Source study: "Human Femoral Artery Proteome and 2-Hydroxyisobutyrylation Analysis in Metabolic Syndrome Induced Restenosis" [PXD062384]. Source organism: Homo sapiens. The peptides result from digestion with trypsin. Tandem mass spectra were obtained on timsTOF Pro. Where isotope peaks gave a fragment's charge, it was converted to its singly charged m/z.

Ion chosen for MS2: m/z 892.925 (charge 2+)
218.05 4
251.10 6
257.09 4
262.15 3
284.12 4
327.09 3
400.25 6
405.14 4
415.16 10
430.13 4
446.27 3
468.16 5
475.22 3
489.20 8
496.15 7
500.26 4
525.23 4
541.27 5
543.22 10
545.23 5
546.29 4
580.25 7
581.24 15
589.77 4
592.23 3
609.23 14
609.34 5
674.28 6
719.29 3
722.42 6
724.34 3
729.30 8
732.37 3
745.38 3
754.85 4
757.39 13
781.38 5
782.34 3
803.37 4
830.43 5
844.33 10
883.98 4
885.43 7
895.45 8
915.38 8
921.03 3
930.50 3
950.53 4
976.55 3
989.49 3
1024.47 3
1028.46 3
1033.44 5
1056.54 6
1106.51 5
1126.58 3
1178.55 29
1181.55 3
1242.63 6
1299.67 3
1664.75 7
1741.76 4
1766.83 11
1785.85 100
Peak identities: 262.15 (y2 +SR) | 500.26 (y4 +TH) | 757.39 (y7 +GSL) | 1056.54 (y10 +DAL) | 1242.63 (y11 +W) | 415.16 (b3 +(+26.02)-IC(+57.02)D) | 543.22 (b4 +Q) | 729.30 (b5 +W) | 844.33 (b6 +D) | 915.38 (b7 +A) | 1028.46 (b8 +L)
Possible sequences:
  (+26.02)-IC(+57.02)DQWDALGSLTHSR: high, 90%
PTMs: an acetaldehyde adduct on the N-terminus and carbamidomethylation on C2; Calculated monoisotopic mass: 1783.8312 Da; Protein: Alpha-actinin-4 (ACTN4, O43707); Position in protein: 498-512; Species: Homo sapiens; Measured neutral mass: 1783.835 Da